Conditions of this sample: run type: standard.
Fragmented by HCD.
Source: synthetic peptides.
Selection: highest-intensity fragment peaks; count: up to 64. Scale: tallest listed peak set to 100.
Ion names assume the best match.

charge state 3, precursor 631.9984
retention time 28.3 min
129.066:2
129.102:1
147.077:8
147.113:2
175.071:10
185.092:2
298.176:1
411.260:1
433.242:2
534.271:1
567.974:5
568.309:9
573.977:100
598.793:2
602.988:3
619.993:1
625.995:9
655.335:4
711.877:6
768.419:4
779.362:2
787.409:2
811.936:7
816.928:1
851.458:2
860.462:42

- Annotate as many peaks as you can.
  147.113 [y1 +K]; 433.242 [y7++]; 534.271 [y9++ +SD]; 598.793 [y10++ +E]; 655.335 [y11++ +I]; 711.877 [y12++ +L]; 768.419 [y13++ +L]; 811.936 [y14++ +S]; 860.462 [y15++ +P]; 573.977 [y15+++]; 602.988 [y16+++ +S]; 175.071 [b2 +SS]; 129.102 [y1-H2O]; 851.458 [y15-H2O++]; 147.077 [a2]; 625.995 [parent-H2O+++]; 185.092 [internal-SP]; 298.176 [internal-PSL]; 411.260 [internal-PSLL]

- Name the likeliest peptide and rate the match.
  1. SSPSLLIESDSPDKYKK (99%)